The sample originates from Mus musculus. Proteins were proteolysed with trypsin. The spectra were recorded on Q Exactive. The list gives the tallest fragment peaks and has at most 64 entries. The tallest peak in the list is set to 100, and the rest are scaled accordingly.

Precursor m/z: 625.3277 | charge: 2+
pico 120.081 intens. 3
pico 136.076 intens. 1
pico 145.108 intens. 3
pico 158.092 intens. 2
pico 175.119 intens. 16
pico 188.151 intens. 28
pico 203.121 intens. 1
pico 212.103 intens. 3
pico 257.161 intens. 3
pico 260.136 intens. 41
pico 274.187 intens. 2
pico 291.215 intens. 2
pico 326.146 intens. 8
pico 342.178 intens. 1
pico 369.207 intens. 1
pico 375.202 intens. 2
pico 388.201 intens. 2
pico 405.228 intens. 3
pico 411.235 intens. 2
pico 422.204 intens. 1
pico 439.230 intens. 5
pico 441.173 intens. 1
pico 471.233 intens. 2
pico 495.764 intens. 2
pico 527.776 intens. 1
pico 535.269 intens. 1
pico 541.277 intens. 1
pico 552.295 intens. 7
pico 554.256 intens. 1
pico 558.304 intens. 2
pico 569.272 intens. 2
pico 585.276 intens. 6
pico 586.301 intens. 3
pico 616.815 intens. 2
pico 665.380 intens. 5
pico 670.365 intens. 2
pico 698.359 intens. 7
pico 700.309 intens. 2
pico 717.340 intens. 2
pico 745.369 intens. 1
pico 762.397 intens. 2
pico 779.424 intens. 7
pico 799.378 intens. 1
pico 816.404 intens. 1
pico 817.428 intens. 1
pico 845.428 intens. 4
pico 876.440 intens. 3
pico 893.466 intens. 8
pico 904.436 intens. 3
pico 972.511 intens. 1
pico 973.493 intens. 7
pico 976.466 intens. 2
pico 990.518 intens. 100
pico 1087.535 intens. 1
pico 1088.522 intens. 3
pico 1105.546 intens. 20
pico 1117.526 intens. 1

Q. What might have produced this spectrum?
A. (+144.10)-DPNNLFMVR
Certainty: high
Other possibilities: none

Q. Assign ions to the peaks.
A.
175.119 y1
274.187 y2
405.228 y3
552.295 y4
665.380 y5
779.424 y6
893.466 y7
990.518 y8
495.764 y8^2
260.136 b1
471.233 b3
585.276 b4
698.359 b5
845.428 b6
976.466 b7
158.092 y1-NH3
257.161 y2-NH3
388.201 y3-NH3
535.269 y4-NH3
762.397 y6-NH3
876.440 y7-NH3
973.493 y8-NH3
670.365 a5
817.428 a6
616.815 precursor-NH3^2
212.103 internal PN
326.146 internal PNN
342.178 internal NNL
375.202 internal NLF
439.230 internal PNNL
586.301 internal PNNLF
717.340 internal PNNLFM
120.081 imm. F
145.108 cleaved tag

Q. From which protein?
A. 26S proteasome non-ATPase regulatory subunit 2 (Psmd2, Q8VDM4), residues 755 to 763.